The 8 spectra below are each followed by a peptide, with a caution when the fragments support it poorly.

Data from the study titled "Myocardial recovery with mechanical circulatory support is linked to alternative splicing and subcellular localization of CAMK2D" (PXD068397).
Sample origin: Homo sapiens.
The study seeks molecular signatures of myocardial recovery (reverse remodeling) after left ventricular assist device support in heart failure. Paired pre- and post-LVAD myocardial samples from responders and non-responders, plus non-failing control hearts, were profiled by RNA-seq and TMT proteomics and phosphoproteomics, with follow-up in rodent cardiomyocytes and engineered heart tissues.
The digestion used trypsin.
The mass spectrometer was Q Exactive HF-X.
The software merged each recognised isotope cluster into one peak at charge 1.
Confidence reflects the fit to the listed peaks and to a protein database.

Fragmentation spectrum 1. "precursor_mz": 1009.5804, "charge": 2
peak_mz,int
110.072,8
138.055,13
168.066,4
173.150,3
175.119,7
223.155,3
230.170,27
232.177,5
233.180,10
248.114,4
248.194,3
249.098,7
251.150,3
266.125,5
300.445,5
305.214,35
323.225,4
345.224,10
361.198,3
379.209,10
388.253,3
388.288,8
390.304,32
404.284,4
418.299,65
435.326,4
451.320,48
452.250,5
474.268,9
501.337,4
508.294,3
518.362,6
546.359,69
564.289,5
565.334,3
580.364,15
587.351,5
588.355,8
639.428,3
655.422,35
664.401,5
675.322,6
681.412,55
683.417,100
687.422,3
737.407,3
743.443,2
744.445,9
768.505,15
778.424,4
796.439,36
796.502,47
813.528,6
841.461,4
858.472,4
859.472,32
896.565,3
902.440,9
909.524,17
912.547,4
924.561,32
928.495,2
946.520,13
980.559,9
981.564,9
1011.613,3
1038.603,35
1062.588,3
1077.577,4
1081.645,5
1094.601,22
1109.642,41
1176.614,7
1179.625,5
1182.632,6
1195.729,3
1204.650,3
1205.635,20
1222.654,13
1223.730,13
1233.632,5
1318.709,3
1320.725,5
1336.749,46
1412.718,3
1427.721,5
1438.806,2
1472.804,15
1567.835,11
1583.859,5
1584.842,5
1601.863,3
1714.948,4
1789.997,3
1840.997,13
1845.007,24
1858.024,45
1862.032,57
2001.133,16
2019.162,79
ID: (tmtpro)-IQHIQNAIDTEK(tmtpro)
Assignment confidence: very strong
Modified residues: a TMTpro tag on the N-terminus and a TMTpro tag on K12 | Protein match: ATP synthase peripheral stalk subunit b, mitochondrial (ATP5PB, P24539) | Protein positions: 143-154 | Organism: Homo sapiens | Neutral mass: 2017.146 Da | Peptide ends: one end was not made by the enzyme
Ions assigned: 683.42 [b(3)+]; 546.36 [b(2)+]; 418.30 [b(1)+]; 681.41 [y(3)+]; 451.32 [y(1)+]; 796.50 [b(4)+]; 1109.64 [b(7)+]; 796.44 [y(4)+]; 305.21 [tag ion]; 655.42 [a(3)+]; 1038.60 [b(6)+]; 390.30 [a(1)+]; 924.56 [b(5)+]; 1094.60 [y(7)+]; 1205.64 [y(8)-NH3+]; 909.52 [y(5)+]; 768.51 [a(4)+]; 580.36 [y(2)+]; 1472.80 [y(10)+]; 1222.65 [y(8)+]; 1567.84 [b(11)+]; 379.21 [internal QHI]; 981.56 [y(6)+ iso1]; 980.56 [y(6)+]; 110.07 [immonium H]; 518.36 [a(2)+]; 1320.73 [b(9)-NH3+]; 266.13 [internal QH]; 1081.65 [a(7)+]; 778.42 [y(4)-H2O+]; 1077.58 [y(7)-NH3+]; 896.57 [a(5)+]; 223.16 [internal HI-CO]; 1204.65 [y(8)-H2O+]; 251.15 [internal HI]; 1318.71 [y(9)-NH3+]; 1438.81 [b(10)+]

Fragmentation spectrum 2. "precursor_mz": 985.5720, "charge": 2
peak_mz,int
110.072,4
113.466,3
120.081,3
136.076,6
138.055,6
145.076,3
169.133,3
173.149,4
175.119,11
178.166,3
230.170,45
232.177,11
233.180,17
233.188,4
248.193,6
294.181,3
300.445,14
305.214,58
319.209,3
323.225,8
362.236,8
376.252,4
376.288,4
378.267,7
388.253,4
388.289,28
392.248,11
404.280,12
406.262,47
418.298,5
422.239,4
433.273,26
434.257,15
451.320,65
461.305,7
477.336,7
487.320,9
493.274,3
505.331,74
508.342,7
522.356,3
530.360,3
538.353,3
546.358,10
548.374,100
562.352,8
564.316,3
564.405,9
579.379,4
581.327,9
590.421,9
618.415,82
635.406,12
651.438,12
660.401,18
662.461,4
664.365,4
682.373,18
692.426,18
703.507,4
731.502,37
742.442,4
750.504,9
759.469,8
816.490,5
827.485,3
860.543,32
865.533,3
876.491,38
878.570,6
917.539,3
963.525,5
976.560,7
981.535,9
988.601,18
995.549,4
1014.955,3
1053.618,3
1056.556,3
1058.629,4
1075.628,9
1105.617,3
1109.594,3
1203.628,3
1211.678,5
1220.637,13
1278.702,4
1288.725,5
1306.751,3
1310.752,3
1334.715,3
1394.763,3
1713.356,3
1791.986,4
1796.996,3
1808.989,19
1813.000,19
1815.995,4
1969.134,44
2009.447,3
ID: (tmtpro)-QLNVGTSTDVSLK(tmtpro)
Assignment confidence: very strong
Modified residues: a TMTpro tag on the N-terminus and a TMTpro tag on K13 | Protein match: Filamin-C (FLNC, Q14315) | Protein positions: 1956-1968 | Organism: Homo sapiens | Neutral mass: 1969.129 Da | Peptide ends: one end was not made by the enzyme
Ions assigned: 451.32 [y(1)+]; 305.21 [tag ion]; 433.27 [b(1)+]; 660.40 [b(3)+]; 1220.64 [b(9)+]; 651.44 [y(3)+]; 546.36 [b(2)+]; 750.50 [y(4)+]; 564.41 [y(2)+]; 759.47 [b(4)+]; 1211.68 [y(9)+]; 816.49 [b(5)+]; 742.44 [b(4)-NH3+]; 917.54 [b(6)+]; 1203.63 [b(9)-NH3+]; 1053.62 [y(7)+]; 865.53 [y(5)+]; 1310.75 [y(10)+]; 1105.62 [b(8)+]

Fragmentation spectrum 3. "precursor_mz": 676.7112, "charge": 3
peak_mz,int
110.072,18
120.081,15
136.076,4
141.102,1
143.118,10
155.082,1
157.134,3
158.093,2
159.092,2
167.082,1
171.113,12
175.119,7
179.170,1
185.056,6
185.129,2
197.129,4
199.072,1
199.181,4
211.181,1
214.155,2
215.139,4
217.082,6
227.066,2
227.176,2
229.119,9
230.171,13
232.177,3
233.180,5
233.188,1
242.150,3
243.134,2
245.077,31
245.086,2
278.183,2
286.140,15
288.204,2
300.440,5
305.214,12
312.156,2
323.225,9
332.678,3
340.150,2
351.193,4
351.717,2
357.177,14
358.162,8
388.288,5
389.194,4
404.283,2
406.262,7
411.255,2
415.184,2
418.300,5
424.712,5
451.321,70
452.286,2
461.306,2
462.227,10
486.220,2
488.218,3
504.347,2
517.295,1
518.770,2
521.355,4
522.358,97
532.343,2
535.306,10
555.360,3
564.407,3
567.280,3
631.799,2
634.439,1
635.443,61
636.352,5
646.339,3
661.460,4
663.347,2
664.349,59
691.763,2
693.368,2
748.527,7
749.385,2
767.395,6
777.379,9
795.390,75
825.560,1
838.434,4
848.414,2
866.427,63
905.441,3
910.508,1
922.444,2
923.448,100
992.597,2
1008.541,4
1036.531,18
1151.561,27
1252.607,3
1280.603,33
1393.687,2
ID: (tmtpro)-TEEMAGLDEIIAK(tmtpro)
Assignment confidence: very strong
Modified residues: a TMTpro tag on the N-terminus and a TMTpro tag on K13 | Neutral mass: 2027.112 Da | Peptide ends: one end was not made by the enzyme
Ions assigned: 923.45 [b(6)+]; 522.36 [y(2)+]; 795.39 [b(4)+]; 451.32 [y(1)+]; 866.43 [b(5)+]; 635.44 [y(3)+]; 664.35 [b(3)+]; 1280.60 [b(9)+]; 245.08 [internal DE]; 1151.56 [b(8)+]; 1036.53 [b(7)+]; 286.14 [internal GLD]; 357.18 [internal AGLD]; 171.11 [internal GL]; 305.21 [tag ion]; 143.12 [internal GL-CO]; 535.31 [b(2)+]; 777.38 [b(4)-H2O+]; 229.12 [internal LD]; 358.16 [internal LDE]; 748.53 [y(4)+]; 406.26 [b(1)+]; 217.08 [internal DE-CO]; 767.40 [a(4)+]; 636.35 [a(3)+]; 199.18 [internal II-CO]; 838.43 [a(5)+]; 1008.54 [a(7)+]; 215.14 [internal EI-CO]; 1252.61 [a(9)+]; 242.15 [internal AGL]; 646.34 [b(3)-H2O+]; 157.13 [internal IA-CO]; 905.44 [b(6)-H2O+]; 415.18 [internal GLDE]; 340.15 [internal LDE-H2O]; 227.18 [internal II]; 992.60 [y(6)+]; 848.41 [b(5)-H2O+]; 185.13 [internal IA]; 227.07 [internal DE-H2O]; 504.35 [y(2)-H2O+]; 243.13 [internal EI]; 1393.69 [b(10)+]; 517.30 [b(2)-H2O+]

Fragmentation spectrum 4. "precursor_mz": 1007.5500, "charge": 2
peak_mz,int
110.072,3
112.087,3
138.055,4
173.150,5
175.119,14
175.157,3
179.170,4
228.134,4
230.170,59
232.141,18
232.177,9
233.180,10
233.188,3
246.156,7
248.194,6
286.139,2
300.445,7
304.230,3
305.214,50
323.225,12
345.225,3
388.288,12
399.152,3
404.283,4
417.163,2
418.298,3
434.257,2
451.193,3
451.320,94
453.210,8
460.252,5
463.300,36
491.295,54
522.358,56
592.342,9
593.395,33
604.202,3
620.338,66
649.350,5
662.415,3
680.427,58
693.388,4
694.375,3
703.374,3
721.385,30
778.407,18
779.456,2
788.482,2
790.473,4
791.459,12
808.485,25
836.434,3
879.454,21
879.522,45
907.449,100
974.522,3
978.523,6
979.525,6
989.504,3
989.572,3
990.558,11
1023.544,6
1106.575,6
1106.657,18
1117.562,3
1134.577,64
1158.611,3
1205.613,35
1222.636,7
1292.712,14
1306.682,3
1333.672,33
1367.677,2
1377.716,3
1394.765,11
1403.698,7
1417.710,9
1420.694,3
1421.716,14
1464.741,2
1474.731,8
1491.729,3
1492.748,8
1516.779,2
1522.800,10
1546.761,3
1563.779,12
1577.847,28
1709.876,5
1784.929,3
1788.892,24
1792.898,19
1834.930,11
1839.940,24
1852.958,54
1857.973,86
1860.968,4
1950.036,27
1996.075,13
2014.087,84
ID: (tmtpro)-WETGEVQAQSAAK(tmtpro) isolated at M+1
Assignment confidence: very strong
Modified residues: a TMTpro tag on the N-terminus and a TMTpro tag on K13 | Protein match: Lymphocyte-specific protein 1 (LSP1, P33241) | Protein positions: 267-279 | Organism: Homo sapiens | Neutral mass: 2013.085 Da (M+1 peak)
Ions assigned: 907.45 [b(5)+]; 451.32 [y(1)+]; 620.34 [b(2)+]; 1134.58 [b(7)+]; 680.43 [y(4)+]; 522.36 [y(2)+]; 491.30 [b(1)+]; 305.21 [tag ion]; 879.52 [y(6)+]; 463.30 [a(1)+]; 1205.61 [b(8)+]; 593.40 [y(3)+]; 1333.67 [b(9)+]; 721.39 [b(3)+]; 808.49 [y(5)+]; 879.45 [a(5)+]; 1106.66 [y(8)+]; 778.41 [b(4)+]; 1292.71 [y(10)+]; 791.46 [y(5)-NH3+]; 990.56 [y(7)-NH3+]; 1522.80 [y(12)+]; 592.34 [a(2)+]; 1106.58 [a(7)+]; 790.47 [y(5)-H2O+]; 228.13 [internal VQ]; 693.39 [a(3)+]; 1420.69 [b(10)+]; 703.37 [b(3)-H2O+]; 1491.73 [b(11)+]; 662.42 [y(4)-H2O+]; 989.57 [y(7)-H2O+]; 417.16 [internal ETGE]; 286.14 [internal GEV]

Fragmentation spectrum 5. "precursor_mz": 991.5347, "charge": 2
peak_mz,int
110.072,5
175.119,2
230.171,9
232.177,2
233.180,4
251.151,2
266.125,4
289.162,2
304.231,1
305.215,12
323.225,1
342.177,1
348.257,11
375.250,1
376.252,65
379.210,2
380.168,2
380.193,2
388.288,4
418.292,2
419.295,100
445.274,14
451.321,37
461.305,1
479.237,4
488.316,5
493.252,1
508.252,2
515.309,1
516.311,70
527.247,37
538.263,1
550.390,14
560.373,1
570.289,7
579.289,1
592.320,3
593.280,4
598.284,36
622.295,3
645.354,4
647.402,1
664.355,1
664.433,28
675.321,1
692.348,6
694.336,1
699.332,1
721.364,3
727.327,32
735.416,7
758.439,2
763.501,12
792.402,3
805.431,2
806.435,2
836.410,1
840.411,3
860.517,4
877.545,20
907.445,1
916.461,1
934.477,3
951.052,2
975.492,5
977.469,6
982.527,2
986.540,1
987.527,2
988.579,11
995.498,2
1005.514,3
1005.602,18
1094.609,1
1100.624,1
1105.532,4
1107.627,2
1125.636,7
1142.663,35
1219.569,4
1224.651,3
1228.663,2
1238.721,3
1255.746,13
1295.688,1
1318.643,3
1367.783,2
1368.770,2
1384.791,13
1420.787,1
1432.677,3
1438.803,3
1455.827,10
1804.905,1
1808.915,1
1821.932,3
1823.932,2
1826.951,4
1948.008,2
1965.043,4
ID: [+304.2071]-AC[+47.9847]AELHQNVNVK[+304.2071]
Assignment confidence: weak
Neutral mass: 1981.055 Da
Ions assigned: 376.25 [b(1)+]; 451.32 [y(1)+]; 527.25 [b(2)+]; 598.28 [b(3)+]; 1142.66 [y(7)+]; 727.33 [b(4)+]; 664.43 [y(3)+]; 877.55 [y(5)+]; 1005.60 [y(6)+]; 550.39 [y(2)+]; 1384.79 [y(9)+]; 1255.75 [y(8)+]; 305.22 [tag ion]; 763.50 [y(4)+]; 348.26 [a(1)+]; 988.58 [y(6)-NH3+]; 1455.83 [y(10)+]; 1125.64 [y(7)-NH3+]; 570.29 [a(3)+]; 977.47 [b(6)+]; 110.07 [immonium H]; 479.24 [internal HQNV]; 266.13 [internal HQ]; 1105.53 [b(7)+]; 1219.57 [b(8)+]; 860.52 [y(5)-NH3+]; 840.41 [b(5)+]; 1432.68 [b(10)+]; 1238.72 [y(8)-NH3+]; 1438.80 [y(10)-NH3+]; 1318.64 [b(9)+]; 379.21 [internal LHQ]; 380.17 [internal HQN]; 251.15 [internal LH]; 982.53 [precursor-H2O++]; 508.25 [internal ELHQ]; 380.19 [internal ELH]; 342.18 [internal QNV]; 647.40 [y(3)-NH3+]; 493.25 [internal LHQN]; 699.33 [a(4)+]

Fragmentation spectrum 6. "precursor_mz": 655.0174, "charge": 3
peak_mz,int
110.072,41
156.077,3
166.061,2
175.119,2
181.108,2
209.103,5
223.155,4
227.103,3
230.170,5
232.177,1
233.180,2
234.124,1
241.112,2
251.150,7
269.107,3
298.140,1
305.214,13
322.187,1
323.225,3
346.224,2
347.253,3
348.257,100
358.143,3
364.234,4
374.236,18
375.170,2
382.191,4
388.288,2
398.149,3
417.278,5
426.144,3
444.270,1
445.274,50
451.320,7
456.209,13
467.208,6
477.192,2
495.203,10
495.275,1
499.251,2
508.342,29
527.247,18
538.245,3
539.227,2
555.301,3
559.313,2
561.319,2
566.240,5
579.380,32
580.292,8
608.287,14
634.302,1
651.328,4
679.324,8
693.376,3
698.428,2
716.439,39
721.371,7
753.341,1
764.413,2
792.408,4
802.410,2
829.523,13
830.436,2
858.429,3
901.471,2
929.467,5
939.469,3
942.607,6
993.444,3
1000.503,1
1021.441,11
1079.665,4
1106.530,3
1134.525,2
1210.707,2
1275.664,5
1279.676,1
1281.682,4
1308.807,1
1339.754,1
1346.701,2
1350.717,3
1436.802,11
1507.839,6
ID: [+304.2071]-C[+47.9847]APEMHLIHAGK[+304.2071]
Assignment confidence: weak
Neutral mass: 1962.030 Da
Ions assigned: 110.07 [immonium H]; 716.44 [y(4)+]; 579.38 [y(3)+]; 508.34 [y(2)+]; 527.25 [b(2)+]; 608.29 [internal PEMHL]; 305.21 [tag ion]; 829.52 [y(5)+]; 456.21 [b(1)+]; 1021.44 [b(6)+]; 1436.80 [y(10)+]; 495.20 [internal PEMH]; 721.37 [internal PEMHLI]; 451.32 [y(1)+]; 1507.84 [y(11)+]; 942.61 [y(6)+]; 382.19 [internal MHL]; 1079.67 [y(7)+]; 364.23 [internal HLI]; 993.44 [a(6)+]; 358.14 [internal PEM]; 1106.53 [a(7)+]; 398.15 [internal EMH]; 1210.71 [y(8)+]; 499.25 [a(2)+]; 1134.53 [b(7)+]; 698.43 [y(4)-H2O+]; 322.19 [internal IHA]; 1339.75 [y(9)+]; 495.28 [internal MHLI]; 753.34 [b(4)+]; 298.14 [internal APE]

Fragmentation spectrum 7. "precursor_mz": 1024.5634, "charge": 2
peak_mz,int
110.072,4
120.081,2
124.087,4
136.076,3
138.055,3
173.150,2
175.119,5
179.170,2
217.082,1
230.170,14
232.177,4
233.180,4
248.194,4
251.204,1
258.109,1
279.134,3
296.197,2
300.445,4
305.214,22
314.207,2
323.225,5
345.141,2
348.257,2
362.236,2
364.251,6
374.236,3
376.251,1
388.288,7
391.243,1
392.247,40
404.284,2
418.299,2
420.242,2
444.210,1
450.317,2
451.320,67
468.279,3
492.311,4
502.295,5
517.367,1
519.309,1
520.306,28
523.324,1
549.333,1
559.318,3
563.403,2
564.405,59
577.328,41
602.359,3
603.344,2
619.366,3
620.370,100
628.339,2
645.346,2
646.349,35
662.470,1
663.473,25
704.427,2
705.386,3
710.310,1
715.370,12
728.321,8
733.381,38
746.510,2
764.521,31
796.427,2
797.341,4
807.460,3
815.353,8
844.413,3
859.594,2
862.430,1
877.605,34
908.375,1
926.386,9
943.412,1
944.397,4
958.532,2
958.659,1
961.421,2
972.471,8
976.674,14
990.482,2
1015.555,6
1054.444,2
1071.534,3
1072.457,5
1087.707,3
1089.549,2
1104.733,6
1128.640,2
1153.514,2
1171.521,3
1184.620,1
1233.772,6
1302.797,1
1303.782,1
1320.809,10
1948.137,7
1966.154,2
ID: [+304.2071]-SQGC[+47.9847]SEQVLTVLK[+304.2071]
Assignment confidence: weak
Neutral mass: 2047.112 Da
Ions assigned: 451.32 [y(1)+]; 564.41 [y(2)+]; 577.33 [b(3)+]; 392.25 [b(1)+]; 877.61 [y(5)+]; 764.52 [y(4)+]; 520.31 [b(2)+]; 663.47 [y(3)+]; 305.21 [tag ion]; 976.67 [y(6)+]; 1320.81 [y(9)+]; 926.39 [b(6)-H2O+]; 728.32 [b(4)+]; 815.35 [b(5)+]; 1015.56 [precursor-H2O++]; 1233.77 [y(8)+]; 1104.73 [y(7)+]; 364.25 [a(1)+]; 502.30 [b(2)-H2O+]; 1072.46 [b(7)+]; 492.31 [a(2)+]; 797.34 [b(5)-H2O+]; 944.40 [b(6)+]; 1087.71 [y(7)-NH3+]; 1171.52 [b(8)+]; 559.32 [b(3)-H2O+]; 296.20 [internal VLT-H2O]; 859.59 [y(5)-H2O+]; 345.14 [internal SEQ]; 1153.51 [b(8)-H2O+]; 1054.44 [b(7)-H2O+]; 746.51 [y(4)-H2O+]; 314.21 [internal VLT]; 217.08 [internal SE]; 1303.78 [y(9)-NH3+]; 958.66 [y(6)-H2O+]; 1302.80 [y(9)-H2O+]; 258.11 [internal EQ]; 444.21 [internal SEQV]; 549.33 [a(3)+]; 710.31 [b(4)-H2O+]

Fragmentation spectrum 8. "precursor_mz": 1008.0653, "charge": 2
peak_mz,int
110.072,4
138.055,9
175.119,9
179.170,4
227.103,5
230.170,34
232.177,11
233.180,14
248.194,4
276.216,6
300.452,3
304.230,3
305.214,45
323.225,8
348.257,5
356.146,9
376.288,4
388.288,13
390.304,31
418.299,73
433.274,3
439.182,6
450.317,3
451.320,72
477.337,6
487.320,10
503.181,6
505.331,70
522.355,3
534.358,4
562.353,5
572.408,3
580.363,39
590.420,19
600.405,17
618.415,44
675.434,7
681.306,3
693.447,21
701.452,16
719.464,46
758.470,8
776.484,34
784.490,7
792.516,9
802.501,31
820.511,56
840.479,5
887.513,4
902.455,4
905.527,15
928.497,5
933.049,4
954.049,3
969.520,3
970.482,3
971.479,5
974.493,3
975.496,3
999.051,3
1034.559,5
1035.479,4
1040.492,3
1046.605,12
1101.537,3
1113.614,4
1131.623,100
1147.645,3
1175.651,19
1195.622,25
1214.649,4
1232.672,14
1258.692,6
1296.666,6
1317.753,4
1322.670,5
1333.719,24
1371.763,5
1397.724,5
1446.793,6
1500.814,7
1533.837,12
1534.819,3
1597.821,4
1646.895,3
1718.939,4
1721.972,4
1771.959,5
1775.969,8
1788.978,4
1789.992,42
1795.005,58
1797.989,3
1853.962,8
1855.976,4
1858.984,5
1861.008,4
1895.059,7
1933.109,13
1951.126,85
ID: (tmtpro)-LSITTPEEM(ox)IEK(tmtpro)
Assignment confidence: very strong
Modified residues: a TMTpro tag on the N-terminus, oxidation on M9 and a TMTpro tag on K12 | Protein match: Coxsackievirus and adenovirus receptor (CXADR, P78310) | Protein positions: 20-31 | Organism: Homo sapiens | Neutral mass: 2014.116 Da | Peptide ends: one end was not made by the enzyme
Ions assigned: 1131.62 [y(7)-CH4SO+]; 418.30 [b(1)+]; 451.32 [y(1)+]; 505.33 [b(2)+]; 820.51 [b(5)+]; 719.46 [b(4)+]; 305.21 [tag ion]; 618.42 [b(3)+]; 580.36 [y(2)+]; 776.48 [y(4)-CH4SO+]; 802.50 [b(5)-H2O+]; 390.30 [a(1)+]; 1195.62 [y(7)+]; 1333.72 [y(9)-CH4SO+]; 693.45 [y(3)+]; 1175.65 [b(8)+]; 590.42 [a(3)+]; 600.41 [b(3)-H2O+]; 701.45 [b(4)-H2O+]; 905.53 [y(5)-CH4SO+]; 1232.67 [y(8)-CH4SO+]; 1533.84 [y(11)-CH4SO+]; 1046.61 [b(7)+]; 487.32 [b(2)-H2O+]; 792.52 [a(5)+]; 356.15 [internal PEE]; 1500.81 [b(11)-CH4SO+]; 675.43 [y(3)-H2O+]; 1296.67 [y(8)+]; 503.18 [internal PEEM(ox)]; 477.34 [a(2)+]; 1258.69 [b(9)-CH4SO+]; 562.35 [y(2)-H2O+]; 227.10 [internal PE]; 1371.76 [b(10)-CH4SO+]; 1397.72 [y(9)+]; 840.48 [y(4)+]; 1597.82 [y(11)+]; 969.52 [y(5)+]